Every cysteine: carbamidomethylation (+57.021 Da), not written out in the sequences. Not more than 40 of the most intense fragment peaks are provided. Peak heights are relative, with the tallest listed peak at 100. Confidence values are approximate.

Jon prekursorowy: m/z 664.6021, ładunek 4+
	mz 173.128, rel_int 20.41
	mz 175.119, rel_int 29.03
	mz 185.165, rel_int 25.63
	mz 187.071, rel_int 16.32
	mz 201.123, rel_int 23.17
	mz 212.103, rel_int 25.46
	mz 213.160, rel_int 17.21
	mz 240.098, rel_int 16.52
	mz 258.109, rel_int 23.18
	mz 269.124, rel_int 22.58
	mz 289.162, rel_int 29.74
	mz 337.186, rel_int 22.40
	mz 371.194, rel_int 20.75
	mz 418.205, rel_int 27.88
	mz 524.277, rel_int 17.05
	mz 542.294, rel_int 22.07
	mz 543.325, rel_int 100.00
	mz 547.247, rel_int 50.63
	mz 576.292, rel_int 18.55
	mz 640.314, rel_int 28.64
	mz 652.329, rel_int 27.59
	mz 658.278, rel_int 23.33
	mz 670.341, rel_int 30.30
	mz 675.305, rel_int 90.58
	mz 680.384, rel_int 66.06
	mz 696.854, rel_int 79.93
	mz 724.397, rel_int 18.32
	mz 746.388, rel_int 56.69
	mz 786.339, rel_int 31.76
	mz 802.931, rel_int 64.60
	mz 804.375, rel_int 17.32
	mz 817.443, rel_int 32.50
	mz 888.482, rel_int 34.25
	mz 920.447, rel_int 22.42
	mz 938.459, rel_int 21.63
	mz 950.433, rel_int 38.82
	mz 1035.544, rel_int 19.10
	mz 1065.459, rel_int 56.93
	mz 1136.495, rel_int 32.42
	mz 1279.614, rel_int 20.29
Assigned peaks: y1 = 175.119, internal LV-28 = 185.165, internal GE = 187.071, internal PN = 212.103, internal LV = 213.160, b2-18 = 240.098, b2 = 258.109, internal PNG = 269.124, b3 = 371.194, b5-17 = 524.277, y5 = 543.325, y11^2 = 640.314, b6-18 = 652.329, b6 = 670.341, y6 = 680.384, y12^2 = 696.854, y13^2 = 746.388, y14^2 = 802.931, y7 = 817.443, y8 = 888.482, b9-18 = 920.447, b9 = 938.459, y9 = 1035.544, y11 = 1279.614
Putative peptide: QEILGEPNGILVIEDFAHHPTAVR [confident, 99%]
Modifications: none; Molecular formula: C119H187N33O36; Theoretical neutral mass: 2654.3816 Da; Observed mass: 2654.379 Da
Probably co-isolated: VNNTLISLADFQQEENR (3+), giving y2 = 289.162, y3 = 418.205, b5 = 542.294, y4 = 547.247, y5 = 675.305, y7 = 950.433, y8 = 1065.459, y9 = 1136.495

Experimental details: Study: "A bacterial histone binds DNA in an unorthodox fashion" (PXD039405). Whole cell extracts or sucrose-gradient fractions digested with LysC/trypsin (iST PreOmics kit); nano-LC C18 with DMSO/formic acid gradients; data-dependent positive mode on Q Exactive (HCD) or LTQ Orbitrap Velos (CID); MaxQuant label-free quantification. Recorded for this sample: organism: Bdellovibrio bacteriovorus; material: cells; extract: whole cell extract; method: Q Exactive, HCD, 120 min gradient. Digested with trypsin. The fragments were produced by HCD.